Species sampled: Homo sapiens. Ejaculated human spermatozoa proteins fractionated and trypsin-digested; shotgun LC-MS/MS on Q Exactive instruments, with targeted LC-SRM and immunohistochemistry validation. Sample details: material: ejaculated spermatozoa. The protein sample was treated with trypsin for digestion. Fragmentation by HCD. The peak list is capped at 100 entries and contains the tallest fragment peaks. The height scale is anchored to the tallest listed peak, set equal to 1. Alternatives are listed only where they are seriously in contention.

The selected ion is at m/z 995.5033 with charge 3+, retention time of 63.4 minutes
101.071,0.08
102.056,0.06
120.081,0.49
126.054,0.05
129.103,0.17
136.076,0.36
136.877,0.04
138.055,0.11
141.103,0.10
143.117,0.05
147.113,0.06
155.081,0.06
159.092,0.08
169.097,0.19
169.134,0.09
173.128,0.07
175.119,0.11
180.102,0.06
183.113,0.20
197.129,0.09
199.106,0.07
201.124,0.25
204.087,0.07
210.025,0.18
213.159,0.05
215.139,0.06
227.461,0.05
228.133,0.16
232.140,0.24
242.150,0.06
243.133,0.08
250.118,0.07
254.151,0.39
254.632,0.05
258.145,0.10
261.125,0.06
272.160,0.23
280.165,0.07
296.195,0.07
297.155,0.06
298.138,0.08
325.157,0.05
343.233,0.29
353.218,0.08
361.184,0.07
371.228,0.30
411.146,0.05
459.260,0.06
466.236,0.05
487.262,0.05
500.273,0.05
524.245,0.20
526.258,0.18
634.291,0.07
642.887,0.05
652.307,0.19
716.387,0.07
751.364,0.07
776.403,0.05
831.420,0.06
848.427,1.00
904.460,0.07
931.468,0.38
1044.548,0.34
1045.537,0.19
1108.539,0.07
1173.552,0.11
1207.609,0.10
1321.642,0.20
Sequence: ISAVLEDTTDQLSILNYIM(ox)PVQYEGR [probable]
PTMs: oxidation on M19 | Formula: C131H210N32O45S | Monoisotopic mass: 2983.4849 Da | Intensity explained: 63% | Bonds covered: 12 of 25 | Organism: Homo sapiens | Residues the ladder does not order: I1-S2, L5-Q11, L12-Y17, I18-M19
Marked peaks: 101.071 Q immonium; 102.056 E immonium; 136.076 Y immonium; 169.134 PV-CO internal; 173.128 a2; 175.119 y1; 183.113 b2-H2O; 197.129 PV internal; 201.124 b2; 213.159 VL internal; 215.139 LE-CO internal; 228.133 LN internal; 232.140 y2; 242.150 QL internal; 243.133 LE internal; 254.151 b3-H2O; 258.145 SAV internal; 261.125 IM(ox) internal; 272.160 b3; 343.233 a4; 353.218 b4-H2O; 361.184 y3; 371.228 b4; 524.245 y4; 634.291 y5-H2O; 652.307 y5; 751.364 y6; 848.427 y7; 931.468 y8-CH4SO; 1044.548 y9-CH4SO; 1108.539 y9; 1173.552 b11; 1207.609 y10-CH4SO